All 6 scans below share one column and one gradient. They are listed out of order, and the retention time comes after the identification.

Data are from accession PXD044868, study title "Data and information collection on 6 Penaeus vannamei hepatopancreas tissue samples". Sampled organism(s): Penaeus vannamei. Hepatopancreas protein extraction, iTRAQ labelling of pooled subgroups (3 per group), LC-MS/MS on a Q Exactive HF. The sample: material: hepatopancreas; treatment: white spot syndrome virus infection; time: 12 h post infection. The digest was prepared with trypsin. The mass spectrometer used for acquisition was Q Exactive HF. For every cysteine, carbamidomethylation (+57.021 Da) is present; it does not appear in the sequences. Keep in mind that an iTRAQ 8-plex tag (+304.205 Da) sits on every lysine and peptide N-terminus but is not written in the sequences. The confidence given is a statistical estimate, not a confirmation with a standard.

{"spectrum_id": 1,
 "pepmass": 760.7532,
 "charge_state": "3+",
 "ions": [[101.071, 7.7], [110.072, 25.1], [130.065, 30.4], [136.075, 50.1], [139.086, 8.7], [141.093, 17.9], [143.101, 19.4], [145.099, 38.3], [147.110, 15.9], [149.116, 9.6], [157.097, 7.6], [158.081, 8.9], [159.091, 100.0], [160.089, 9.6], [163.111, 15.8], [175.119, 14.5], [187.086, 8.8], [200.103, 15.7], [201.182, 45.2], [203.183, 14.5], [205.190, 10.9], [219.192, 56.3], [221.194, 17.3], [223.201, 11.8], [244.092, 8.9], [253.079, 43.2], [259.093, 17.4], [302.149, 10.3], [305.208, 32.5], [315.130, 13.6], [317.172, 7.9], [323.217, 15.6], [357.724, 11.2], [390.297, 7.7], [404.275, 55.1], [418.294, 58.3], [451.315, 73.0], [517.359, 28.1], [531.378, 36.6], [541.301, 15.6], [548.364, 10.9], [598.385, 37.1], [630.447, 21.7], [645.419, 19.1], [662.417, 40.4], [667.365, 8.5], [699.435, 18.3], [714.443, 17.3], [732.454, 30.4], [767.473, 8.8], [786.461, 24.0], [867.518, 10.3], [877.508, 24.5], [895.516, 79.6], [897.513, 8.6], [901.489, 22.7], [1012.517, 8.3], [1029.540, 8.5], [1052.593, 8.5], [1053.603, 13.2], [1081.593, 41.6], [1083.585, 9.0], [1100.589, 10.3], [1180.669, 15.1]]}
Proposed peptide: LLNSYWVAQDSTFK
Posterior probability: 99%
Fragment ions:
101.07 imm Q
136.08 imm Y
159.09 imm W
200.10 int AQ
244.09 int QD
315.13 int AQD
390.30 a1+
418.29 b1+
451.32 y1+
531.38 b2+
598.39 y2+
645.42 b3+
699.44 y3+
714.44 b4-H2O+
732.45 b4+
786.46 y4+
867.52 a5+
877.51 b5-H2O+
895.52 b5+
901.49 y5+
1012.52 y6-NH3+
1029.54 y6+
1053.60 a6+
1081.59 b6+
1100.59 y7+
1180.67 b7+
Eluted at 53.0 min

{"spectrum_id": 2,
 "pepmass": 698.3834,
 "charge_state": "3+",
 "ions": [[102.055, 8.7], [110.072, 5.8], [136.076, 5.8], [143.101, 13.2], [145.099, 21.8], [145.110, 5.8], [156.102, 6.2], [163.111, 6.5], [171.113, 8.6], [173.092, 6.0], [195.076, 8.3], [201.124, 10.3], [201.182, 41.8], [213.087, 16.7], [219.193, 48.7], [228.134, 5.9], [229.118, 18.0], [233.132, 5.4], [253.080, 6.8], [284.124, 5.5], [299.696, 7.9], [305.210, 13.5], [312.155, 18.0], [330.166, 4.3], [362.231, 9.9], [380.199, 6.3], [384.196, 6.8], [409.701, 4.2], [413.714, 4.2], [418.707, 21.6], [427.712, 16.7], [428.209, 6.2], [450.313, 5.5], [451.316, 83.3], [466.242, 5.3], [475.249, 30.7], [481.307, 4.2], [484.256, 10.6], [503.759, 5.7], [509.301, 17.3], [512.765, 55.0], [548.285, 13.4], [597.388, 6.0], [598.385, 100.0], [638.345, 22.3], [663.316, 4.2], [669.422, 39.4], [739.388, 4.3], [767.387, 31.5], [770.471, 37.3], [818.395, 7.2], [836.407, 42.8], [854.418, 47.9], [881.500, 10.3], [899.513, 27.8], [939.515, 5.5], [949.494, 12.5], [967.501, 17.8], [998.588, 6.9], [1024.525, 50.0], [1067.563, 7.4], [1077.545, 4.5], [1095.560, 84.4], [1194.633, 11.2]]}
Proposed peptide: GFEESLGAVETAFK
Posterior probability: 99%
Fragment ions:
102.06 imm E
171.11 int LG
173.09 int TA
201.12 int SL
228.13 int GAV
229.12 int VE
299.70 y2++
305.21 whole tag
312.16 int ESL-H2O
330.17 int ESL
362.23 b1+
451.32 y1+
481.31 a2+
509.30 b2+
598.39 y2+
638.35 b3+
669.42 y3+
739.39 a4+
767.39 b4+
770.47 y4+
836.41 b5-H2O+
854.42 b5+
881.50 y5-H2O+
899.51 y5+
949.49 b6-H2O+
967.50 b6+
998.59 y6+
1024.53 b7+
1067.56 a8+
1077.55 b8-H2O+
1095.56 b8+
1194.63 b9+
Eluted at 53.4 min

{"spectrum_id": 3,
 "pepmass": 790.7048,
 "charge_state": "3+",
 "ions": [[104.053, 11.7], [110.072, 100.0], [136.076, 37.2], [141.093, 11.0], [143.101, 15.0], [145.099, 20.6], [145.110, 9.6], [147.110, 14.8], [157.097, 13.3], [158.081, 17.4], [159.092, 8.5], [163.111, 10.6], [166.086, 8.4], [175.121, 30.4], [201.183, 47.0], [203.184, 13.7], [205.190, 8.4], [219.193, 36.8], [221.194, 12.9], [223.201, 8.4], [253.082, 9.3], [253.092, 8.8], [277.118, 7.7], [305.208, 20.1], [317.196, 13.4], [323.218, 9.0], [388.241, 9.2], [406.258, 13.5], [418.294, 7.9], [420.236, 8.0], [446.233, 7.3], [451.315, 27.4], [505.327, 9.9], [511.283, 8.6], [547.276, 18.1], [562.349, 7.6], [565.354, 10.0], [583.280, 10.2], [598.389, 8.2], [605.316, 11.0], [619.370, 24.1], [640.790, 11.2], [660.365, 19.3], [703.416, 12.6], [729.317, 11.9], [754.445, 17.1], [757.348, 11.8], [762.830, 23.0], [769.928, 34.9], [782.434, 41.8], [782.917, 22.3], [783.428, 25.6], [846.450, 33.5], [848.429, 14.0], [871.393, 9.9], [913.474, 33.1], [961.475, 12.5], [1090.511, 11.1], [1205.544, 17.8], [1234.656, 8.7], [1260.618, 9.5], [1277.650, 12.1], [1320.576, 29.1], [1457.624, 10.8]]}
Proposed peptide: TVGGYMHDDEDWLTEAAR
Posterior probability: 99%
Fragment ions:
104.05 imm M
110.07 imm H
136.08 imm Y
157.10 int VG
159.09 imm W
175.12 y1+
253.09 int HD
317.20 y3+
406.26 b1+
446.23 y4+
505.33 b2+
547.28 y5+
562.35 b3+
583.28 b8++
619.37 b4+
640.79 b9++
660.37 y6+
729.32 y12++
762.83 b11++
782.43 b5+
846.45 y7+
913.47 b6+
961.48 y8+
1090.51 y9+
1205.54 y10+
1320.58 y11+
1457.62 y12+
Eluted at 45.7 min

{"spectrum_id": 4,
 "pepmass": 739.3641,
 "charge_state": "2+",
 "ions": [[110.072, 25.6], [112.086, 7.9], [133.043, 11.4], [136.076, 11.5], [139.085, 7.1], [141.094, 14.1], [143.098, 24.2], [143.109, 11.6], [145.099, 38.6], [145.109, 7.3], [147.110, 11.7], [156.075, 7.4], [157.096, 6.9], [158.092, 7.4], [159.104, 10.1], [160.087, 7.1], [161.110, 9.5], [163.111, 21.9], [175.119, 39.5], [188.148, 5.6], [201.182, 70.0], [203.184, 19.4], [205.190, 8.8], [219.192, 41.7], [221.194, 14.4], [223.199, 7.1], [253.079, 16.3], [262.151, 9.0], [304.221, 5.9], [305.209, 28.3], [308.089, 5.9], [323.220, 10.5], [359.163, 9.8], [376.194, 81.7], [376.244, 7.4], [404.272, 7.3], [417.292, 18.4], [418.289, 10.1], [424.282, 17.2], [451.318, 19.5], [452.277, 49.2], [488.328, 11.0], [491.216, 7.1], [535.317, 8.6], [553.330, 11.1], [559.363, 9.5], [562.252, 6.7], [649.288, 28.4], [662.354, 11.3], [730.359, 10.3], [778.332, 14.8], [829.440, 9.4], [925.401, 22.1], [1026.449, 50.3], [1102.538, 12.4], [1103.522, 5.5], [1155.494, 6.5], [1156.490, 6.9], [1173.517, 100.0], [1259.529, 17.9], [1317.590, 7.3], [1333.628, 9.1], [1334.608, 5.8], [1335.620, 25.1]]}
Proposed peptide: FTFESADNSR
Posterior probability: 99%
Fragment ions:
112.09 imm R-NH3
158.09 y1-NH3+
175.12 y1+
262.15 y2+
359.16 y3-NH3+
376.19 y3+
424.28 a1+
452.28 b1+
491.22 y4+
535.32 b2-H2O+
553.33 b2+
649.29 y6+
730.36 p-H2O++
778.33 y7+
829.44 b4+
925.40 y8+
1026.45 y9+
1102.54 b7+
Eluted at 35.5 min

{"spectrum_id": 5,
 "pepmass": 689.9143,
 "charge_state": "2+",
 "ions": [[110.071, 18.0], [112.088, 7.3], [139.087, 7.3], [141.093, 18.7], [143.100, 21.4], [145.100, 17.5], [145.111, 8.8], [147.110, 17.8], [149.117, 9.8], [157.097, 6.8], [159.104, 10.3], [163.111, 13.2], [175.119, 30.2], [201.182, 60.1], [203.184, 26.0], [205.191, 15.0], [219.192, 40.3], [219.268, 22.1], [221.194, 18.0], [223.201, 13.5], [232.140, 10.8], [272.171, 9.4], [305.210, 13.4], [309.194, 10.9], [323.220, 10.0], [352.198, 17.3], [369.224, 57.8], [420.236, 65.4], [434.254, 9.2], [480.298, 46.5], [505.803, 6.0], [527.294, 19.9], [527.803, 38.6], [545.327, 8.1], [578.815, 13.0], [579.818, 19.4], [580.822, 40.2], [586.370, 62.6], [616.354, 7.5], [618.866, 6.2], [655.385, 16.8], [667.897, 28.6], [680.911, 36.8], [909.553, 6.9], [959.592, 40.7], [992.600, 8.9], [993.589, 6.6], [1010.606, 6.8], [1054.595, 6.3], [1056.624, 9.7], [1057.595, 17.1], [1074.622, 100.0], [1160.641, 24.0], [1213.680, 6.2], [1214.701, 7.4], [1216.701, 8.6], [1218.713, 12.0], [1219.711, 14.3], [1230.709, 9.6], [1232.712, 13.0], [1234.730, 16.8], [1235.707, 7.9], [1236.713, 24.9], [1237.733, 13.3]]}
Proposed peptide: DKGTPPR
Posterior probability: 99%
Fragment ions:
112.09 imm R-NH3
175.12 y1+
272.17 y2+
305.21 whole tag
352.20 y3-NH3+
369.22 y3+
420.24 b1+
480.30 y6++
505.80 b4++
527.29 y5+
545.33 b5-H2O++
680.91 p-H2O++
909.55 b3+
959.59 y6+
992.60 b4-H2O+
993.59 b4-NH3+
1010.61 b4+
Eluted at 14.3 min

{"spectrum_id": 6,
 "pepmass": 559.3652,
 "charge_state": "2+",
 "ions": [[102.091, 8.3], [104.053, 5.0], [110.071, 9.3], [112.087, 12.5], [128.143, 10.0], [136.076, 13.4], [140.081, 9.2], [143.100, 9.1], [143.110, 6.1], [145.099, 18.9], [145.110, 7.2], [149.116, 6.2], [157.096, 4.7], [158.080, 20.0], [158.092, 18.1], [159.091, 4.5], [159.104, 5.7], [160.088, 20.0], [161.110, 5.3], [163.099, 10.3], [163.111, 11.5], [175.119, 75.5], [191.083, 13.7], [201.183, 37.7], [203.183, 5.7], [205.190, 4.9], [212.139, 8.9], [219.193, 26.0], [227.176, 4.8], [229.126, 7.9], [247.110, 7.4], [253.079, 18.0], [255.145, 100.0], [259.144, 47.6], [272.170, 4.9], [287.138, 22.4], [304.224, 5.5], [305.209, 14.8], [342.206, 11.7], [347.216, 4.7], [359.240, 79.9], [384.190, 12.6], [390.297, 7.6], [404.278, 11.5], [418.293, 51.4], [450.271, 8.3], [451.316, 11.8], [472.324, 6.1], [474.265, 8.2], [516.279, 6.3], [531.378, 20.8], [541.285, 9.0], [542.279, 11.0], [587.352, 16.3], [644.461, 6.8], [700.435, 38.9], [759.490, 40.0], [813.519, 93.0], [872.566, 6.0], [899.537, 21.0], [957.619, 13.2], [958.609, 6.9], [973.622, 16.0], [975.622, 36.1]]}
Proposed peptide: LLLDLAR
Posterior probability: 95%
Fragment ions:
112.09 imm R-NH3
158.09 y1-NH3+
175.12 y1+
229.13 y2-NH3+
305.21 whole tag
342.21 y6-NH3++
359.24 y3+
390.30 a1+
418.29 b1+
474.27 y4+
531.38 b2+
587.35 y5+
644.46 b3+
700.44 y6+
759.49 b4+
872.57 b5+
Eluted at 52.3 min